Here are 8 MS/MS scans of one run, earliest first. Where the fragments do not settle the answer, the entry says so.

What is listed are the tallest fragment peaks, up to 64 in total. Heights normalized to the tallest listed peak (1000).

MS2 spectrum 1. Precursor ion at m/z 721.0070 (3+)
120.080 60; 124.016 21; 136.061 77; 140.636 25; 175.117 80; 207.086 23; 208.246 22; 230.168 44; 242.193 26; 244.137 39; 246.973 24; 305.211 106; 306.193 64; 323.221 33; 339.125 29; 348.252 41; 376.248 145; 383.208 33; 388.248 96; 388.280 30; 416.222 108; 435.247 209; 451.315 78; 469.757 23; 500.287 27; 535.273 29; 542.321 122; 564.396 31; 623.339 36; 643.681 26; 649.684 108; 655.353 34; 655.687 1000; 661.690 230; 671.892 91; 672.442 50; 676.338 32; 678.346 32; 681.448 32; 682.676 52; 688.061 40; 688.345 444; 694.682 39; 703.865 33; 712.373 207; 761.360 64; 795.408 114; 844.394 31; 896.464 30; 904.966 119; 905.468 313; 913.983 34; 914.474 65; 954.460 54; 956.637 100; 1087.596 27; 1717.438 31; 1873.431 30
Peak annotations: 175.117 [y1], 416.222 [y4], 435.247 [y8(2+)], 761.360 [y14(2+)], 376.248 [b1], 244.137 [y2-H2O], 469.757 [y9-H3PO4(2+)], 535.273 [y10-H3PO4(2+)], 712.373 [y14-H3PO4(2+)], 844.394 [y16-H3PO4(2+)], 542.321 [b3-H3PO4], 348.252 [a1], 688.345 [parent-H3PO4(3+)], 305.211 [whole tag]
Putative peptide: (+304.21)-APS(+79.97)PSGLMS(+79.97)PSRLPGSR
Confidence: strong, 90%
Other candidates: none close
Modifications: a TMTpro tag on the N-terminus, phosphorylation on S3 and phosphorylation on S9
Formula: C79[13C]7H148N24[15N]2O32P2S
Monoisotopic mass: 2160.0124 Da
Neutral mass: 2159.999 Da

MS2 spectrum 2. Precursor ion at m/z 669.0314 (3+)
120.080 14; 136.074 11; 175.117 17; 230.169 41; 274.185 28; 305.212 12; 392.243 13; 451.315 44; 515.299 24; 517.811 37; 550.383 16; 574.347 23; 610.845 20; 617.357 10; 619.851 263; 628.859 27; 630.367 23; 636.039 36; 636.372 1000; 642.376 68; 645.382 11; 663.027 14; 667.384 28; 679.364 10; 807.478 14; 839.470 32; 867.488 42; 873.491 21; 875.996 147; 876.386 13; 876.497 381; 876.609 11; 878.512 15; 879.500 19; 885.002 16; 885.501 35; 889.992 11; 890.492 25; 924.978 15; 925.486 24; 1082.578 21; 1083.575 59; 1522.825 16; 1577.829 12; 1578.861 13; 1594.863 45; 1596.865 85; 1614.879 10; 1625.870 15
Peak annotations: 451.315 [y1], 550.383 [y2], 807.478 [y5], 878.512 [y6], 517.811 [y7(2+)], 667.384 [y10(2+)], 392.243 [b1], 574.347 [b3-H3PO4], 645.382 [b4-H3PO4], 873.491 [b6-H3PO4], 515.299 [b7-H3PO4(2+)], 679.364 [b11-H3PO4(2+)], 636.372 [parent-H3PO4(3+)], 663.027 [parent-H2O(3+)], 305.212 [whole tag]
Putative peptide: (+304.21)-SLS(+79.97)AIDRAGAEVK(+304.21)
Confidence: strong, 95%
Other candidates: none close
Modifications: a TMTpro tag on the N-terminus, phosphorylation on S3 and a TMTpro tag on K13
Formula: C71[13C]14H148N19[15N]4O29P
Monoisotopic mass: 2004.0902 Da
Neutral mass: 2004.072 Da

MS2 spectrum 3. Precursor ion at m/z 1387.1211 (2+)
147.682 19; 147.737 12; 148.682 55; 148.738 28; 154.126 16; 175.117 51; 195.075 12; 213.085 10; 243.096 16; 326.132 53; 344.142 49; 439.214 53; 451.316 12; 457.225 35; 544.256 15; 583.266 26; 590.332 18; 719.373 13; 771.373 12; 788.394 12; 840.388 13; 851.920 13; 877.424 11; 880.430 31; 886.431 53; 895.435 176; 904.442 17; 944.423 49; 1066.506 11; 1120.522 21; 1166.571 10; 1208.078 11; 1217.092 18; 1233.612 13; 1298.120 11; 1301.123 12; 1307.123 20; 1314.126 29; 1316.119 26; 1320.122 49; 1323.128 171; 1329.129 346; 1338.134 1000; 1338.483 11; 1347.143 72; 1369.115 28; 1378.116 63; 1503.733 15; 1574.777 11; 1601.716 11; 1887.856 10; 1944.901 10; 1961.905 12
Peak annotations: 175.117 [y1], 590.332 [y5], 719.373 [y6], 1601.716 [y16], 944.423 [y20(2+)], 243.096 [b2], 344.142 [b3], 457.225 [b4], 544.256 [b5], 788.394 [y7-H3PO4], 1120.522 [y11-H3PO4], 1233.612 [y12-H3PO4], 1503.733 [y16-H3PO4], 1574.777 [y17-H3PO4], 851.920 [y19-H3PO4(2+)], 895.435 [y20-H3PO4(2+)], 1961.905 [y22-H3PO4], 1066.506 [y24-H3PO4(2+)], 1166.571 [y26-H3PO4(2+)], 1217.092 [y27-H3PO4(2+)], 326.132 [b3-H2O], 439.214 [b4-H2O], 583.266 [b6-H2O], 1338.134 [parent-H3PO4(2+)], 1378.116 [parent-H2O(2+)]
Putative peptide: (+42.01)-AETLSGLGDSGAAGAAALSSASS(+79.97)ETGTRR
Confidence: weak, 60%
Other candidates: (+42.01)-AETLSGLGDSGAAGAAALSS(+79.97)ASSETGTRR - very weak, 15%; (+42.01)-AETLSGLGDSGAAGAAALSSAS(+79.97)SETGTRR - very weak, 15%; (+42.01)-AETLSGLGDSGAAGAAALS(+79.97)SASSETGTRR - very weak, 10%
Organism: Homo sapiens
Neutral mass: 2772.228 Da

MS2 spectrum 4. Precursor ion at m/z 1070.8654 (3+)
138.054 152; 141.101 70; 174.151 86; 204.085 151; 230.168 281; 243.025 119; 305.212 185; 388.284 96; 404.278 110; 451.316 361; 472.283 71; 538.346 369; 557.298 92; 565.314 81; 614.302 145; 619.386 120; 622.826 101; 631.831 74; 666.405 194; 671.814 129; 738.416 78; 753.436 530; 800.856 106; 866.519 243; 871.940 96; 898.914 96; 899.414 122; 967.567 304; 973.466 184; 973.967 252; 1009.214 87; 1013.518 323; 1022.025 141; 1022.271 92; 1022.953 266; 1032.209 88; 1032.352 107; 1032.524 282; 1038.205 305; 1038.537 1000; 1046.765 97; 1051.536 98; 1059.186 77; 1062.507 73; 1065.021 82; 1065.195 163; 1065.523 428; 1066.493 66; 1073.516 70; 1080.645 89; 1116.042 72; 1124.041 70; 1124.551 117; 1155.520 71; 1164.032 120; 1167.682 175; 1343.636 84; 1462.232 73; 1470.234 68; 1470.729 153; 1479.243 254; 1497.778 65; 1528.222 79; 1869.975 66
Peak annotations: 451.316 [y1], 538.346 [y2], 666.405 [y3], 753.436 [y4], 866.519 [y5], 967.567 [y6], 1080.645 [y7], 1167.682 [y8], 404.278 [b1], 614.302 [b8(2+)], 671.814 [b9(2+)], 800.856 [b11(2+)], 472.283 [b6-H3PO4(2+)], 565.314 [b8-H3PO4(2+)], 622.826 [b9-H3PO4(2+)], 898.914 [b13-H2O(2+)], 899.414 [b13-NH3(2+)], 973.466 [b15-H3PO4(2+)], 1073.516 [b17-H3PO4(2+)], 1124.041 [b18-H3PO4(2+)], 1164.032 [b18-H2O(2+)], 1038.205 [parent-H3PO4(3+)], 1065.195 [parent-NH3(3+)], 305.212 [whole tag], 973.967 [b15-H3PO4(2+) isotope], 1038.537 [parent-H3PO4(3+) isotope], 1065.523 [parent-NH3(3+) isotope], 1124.551 [b18-H3PO4(2+) isotope]
Putative peptide: (+304.21)-VLSRNS(+79.97)ADDEELTNDSLTLSQSK(+304.21)
Confidence: weak, 60%
Other candidates: (+304.21)-VLS(+79.97)RNSADDEELTNDSLTLSQSK(+304.21) - weak, 40%
Neutral mass: 3209.574 Da

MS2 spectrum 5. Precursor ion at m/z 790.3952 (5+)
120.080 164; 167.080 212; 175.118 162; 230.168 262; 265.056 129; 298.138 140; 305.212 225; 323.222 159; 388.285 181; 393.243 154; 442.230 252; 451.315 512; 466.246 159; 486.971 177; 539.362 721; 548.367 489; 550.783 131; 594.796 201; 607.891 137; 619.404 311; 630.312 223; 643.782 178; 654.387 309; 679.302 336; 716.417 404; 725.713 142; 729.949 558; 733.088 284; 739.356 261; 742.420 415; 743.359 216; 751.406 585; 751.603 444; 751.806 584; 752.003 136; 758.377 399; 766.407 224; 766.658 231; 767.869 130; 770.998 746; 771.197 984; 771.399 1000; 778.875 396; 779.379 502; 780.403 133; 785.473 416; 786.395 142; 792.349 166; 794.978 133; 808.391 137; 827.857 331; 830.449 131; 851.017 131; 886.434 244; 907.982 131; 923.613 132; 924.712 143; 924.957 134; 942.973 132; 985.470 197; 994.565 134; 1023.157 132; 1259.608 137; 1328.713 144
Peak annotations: 451.315 [y1], 548.367 [y2], 539.362 [y4(2+)], 607.891 [y5(2+)], 729.949 [y7(2+)], 486.971 [y7(3+)], 851.017 [y9(2+)], 643.782 [b8(2+)], 679.302 [b9(2+)], 792.349 [b11(2+)], 827.857 [b12(2+)], 785.473 [y8-H2O(2+)], 466.246 [b6-H3PO4(2+)], 594.796 [b8-H3PO4(2+)], 1259.608 [b9-H3PO4], 630.312 [b9-H3PO4(2+)], 743.359 [b11-H3PO4(2+)], 778.875 [b12-H3PO4(2+)], 298.138 [int EAP], 120.080 [Imm-F], 305.212 [whole tag], 779.379 [b12-H3PO4(2+) isotope]
Putative peptide: (+304.21)-TRQDGS(+79.97)QEAPEAPLS(+79.97)SELEPFHPK(+304.21)PK(+304.21)
Confidence: weak, 50%
Other candidates: (+304.21)-TRQDGS(+79.97)QEAPEAPLSS(+79.97)ELEPFHPK(+304.21)PK(+304.21) - very weak, 35%; anything else - very weak, 15%
Organism: Homo sapiens
Neutral mass: 3946.940 Da

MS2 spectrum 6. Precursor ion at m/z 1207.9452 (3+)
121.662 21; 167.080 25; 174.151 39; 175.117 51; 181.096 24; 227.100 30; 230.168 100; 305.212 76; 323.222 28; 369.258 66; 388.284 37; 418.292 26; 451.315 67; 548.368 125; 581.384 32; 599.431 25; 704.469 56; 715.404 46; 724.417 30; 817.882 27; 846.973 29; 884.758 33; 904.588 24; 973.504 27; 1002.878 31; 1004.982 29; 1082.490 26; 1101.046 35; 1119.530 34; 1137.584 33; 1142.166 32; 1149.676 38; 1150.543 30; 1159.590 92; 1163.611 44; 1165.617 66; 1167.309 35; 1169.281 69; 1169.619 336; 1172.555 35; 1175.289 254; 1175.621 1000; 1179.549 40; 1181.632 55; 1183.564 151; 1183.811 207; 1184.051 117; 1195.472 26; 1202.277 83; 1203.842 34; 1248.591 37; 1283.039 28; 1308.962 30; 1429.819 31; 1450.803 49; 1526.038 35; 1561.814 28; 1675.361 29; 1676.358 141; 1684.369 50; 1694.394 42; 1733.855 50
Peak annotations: 175.117 [y1], 704.469 [y3], 904.588 [y5], 1149.676 [y8], 1450.803 [y11], 846.973 [y13(2+)], 1429.819 [b7], 715.404 [b7(2+)], 1561.814 [y12-H2O], 1675.361 [b23-H3PO4(2+)], 1175.289 [parent-H3PO4(3+)], 1202.277 [parent-NH3(3+)], 305.212 [whole tag], 1175.621 [parent-H3PO4(3+) isotope]
Putative peptide: (+304.21)-SFSK(+304.21)EELMS(+79.97)SDLEETAGSTSIPK(+304.21)R
Confidence: weak, 45%
Other candidates: (+304.21)-SFSK(+304.21)EELMSS(+79.97)DLEETAGSTSIPK(+304.21)R - weak, 40%; anything else - very weak, 15%
Organism: Homo sapiens
Neutral mass: 3620.814 Da

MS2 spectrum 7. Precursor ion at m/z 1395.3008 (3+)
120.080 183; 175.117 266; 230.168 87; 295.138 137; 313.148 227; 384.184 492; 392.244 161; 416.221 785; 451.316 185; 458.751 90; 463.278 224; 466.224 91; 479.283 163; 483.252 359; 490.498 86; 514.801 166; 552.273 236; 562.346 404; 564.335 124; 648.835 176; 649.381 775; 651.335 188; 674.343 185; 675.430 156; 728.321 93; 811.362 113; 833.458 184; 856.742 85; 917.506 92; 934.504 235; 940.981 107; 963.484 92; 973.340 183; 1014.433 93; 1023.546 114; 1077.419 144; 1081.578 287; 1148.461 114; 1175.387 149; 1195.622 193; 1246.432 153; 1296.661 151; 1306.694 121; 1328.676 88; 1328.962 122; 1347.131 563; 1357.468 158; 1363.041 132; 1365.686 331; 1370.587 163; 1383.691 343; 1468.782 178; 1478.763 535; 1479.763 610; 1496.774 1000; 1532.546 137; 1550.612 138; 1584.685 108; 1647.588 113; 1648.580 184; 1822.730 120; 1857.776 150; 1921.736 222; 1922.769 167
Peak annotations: 175.117 [y1], 416.221 [y4], 973.340 [y9], 1175.387 [y11], 1246.432 [y12], 1532.546 [y15], 1647.588 [y16], 392.244 [b1], 463.278 [b2], 562.346 [b3], 649.381 [b4], 833.458 [b6], 934.504 [b7], 1081.578 [b8], 1195.622 [b9], 1296.661 [b10], 1383.691 [b11], 1496.774 [b12], 728.321 [y8-H3PO4], 1077.419 [y11-H3PO4], 1148.461 [y12-H3PO4], 1357.468 [y13-NH3], 1822.730 [y19-H3PO4], 1365.686 [b11-H2O], 1478.763 [b12-H2O], 1479.763 [b12-NH3], 1468.782 [a12], 295.138 [int PTN-H2O], 313.148 [int PTN], 384.184 [int PTNA], 483.252 [int PTNAV], 120.080 [Imm-F], 1648.580 [y16 isotope]
Putative peptide: (+304.21)-SAVSPSTFNTSIPTNAVSVVSSVDSAQASDM(+15.99)GGES(+79.97)PGSR
Confidence: very strong, 99%
Other candidates: none close
Modifications: a TMTpro tag on the N-terminus, oxidation on M31 and phosphorylation on S35
Formula: C163[13C]7H277N46[15N]2O70PS
Monoisotopic mass: 4182.9225 Da
Organism: Homo sapiens
Neutral mass: 4182.881 Da

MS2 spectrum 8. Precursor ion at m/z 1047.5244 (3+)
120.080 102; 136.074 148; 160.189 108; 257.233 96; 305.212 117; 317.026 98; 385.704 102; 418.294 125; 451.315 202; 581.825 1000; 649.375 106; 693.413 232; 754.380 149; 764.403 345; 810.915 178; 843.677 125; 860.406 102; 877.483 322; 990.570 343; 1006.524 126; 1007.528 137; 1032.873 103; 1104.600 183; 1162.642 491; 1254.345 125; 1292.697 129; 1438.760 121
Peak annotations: 451.315 [y1], 693.413 [y3], 1162.642 [y7], 581.825 [y7(2+)], 860.406 [y19(3+)], 418.294 [b1], 649.375 [b4], 764.403 [b5], 877.483 [b6], 990.570 [b7], 120.080 [Imm-F], 136.074 [Imm-Y], 305.212 [whole tag]
Putative peptide: (+304.21)-LGSSDILNYS(+79.97)GNLMEPPFQNQK(+304.21)
Confidence: strong, 85%
Other candidates: anything else - very weak, 15%
Modifications: a TMTpro tag on the N-terminus, phosphorylation on S10 and a TMTpro tag on K22
Formula: C123[13C]14H217N30[15N]4O45PS
Monoisotopic mass: 3139.5546 Da
Organism: Homo sapiens
Neutral mass: 3139.551 Da

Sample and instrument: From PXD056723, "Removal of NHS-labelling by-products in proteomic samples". The study covers Homo sapiens and Bos taurus. Conditions of this sample: strain: Expi293; material: cell line tryptic peptides; treatment: pooled quench conditions; extract: phosphopeptide enriched (Zr IMAC); pooled channels: Tris, hydroxylamine, methylamine quench. Enzyme: trypsin. Peptides were fragmented with HCD and the spectra were recorded on Orbitrap Ascend.